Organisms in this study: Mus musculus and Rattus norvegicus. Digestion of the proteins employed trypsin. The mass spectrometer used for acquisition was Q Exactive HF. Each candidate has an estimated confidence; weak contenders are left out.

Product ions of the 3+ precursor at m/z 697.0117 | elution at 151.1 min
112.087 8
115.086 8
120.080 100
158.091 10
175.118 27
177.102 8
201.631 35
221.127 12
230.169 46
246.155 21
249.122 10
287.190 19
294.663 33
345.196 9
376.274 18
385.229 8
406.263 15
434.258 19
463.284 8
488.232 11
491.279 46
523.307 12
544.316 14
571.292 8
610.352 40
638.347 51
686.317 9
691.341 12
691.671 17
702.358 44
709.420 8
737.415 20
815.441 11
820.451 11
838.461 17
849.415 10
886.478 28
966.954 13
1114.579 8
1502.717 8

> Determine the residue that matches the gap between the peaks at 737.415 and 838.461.
With a residue mass of 101.048, threonine (T) matches the gap of 101.046.

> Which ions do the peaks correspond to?
- 175.118: y1
- 246.155: y2
- 201.631: y3^2
- 294.663: y5^2
- 488.232: y9^2
- 287.190: b1
- 434.258: b2
- 491.279: b3
- 638.347: b4
- 737.415: b5
- 838.461: b6
- 1114.579: b8
- 158.091: y1-NH3
- 385.229: y3-NH3
- 571.292: y5-NH3
- 686.317: y6-NH3
- 820.451: b6-H2O
- 406.263: a2
- 463.284: a3
- 610.352: a4
- 709.420: a5
- 691.341: prec-NH3^3
- 221.127: internal-TF-CO
- 249.122: internal-TF
- 112.087: imm(R-NH3)
- 120.080: imm(F)
- 230.169: whole tag
- 691.671: prec-NH3^3 iso1

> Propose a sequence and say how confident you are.
1. [TMT6plex]-GFGFVTFENSADADRAR, almost certain, 99%

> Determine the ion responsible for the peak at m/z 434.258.
Ion b2 is the peak at m/z 434.258: the first 2 residues (GF), charge 1+.

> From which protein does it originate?
RNA binding protein fox-1 homolog 1 (Rbfox1, Q9JJ43, Mus musculus), residues 156 to 172; the same sequence is also encoded elsewhere (other genes: 4).

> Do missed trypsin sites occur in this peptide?
After R15; 1 in total.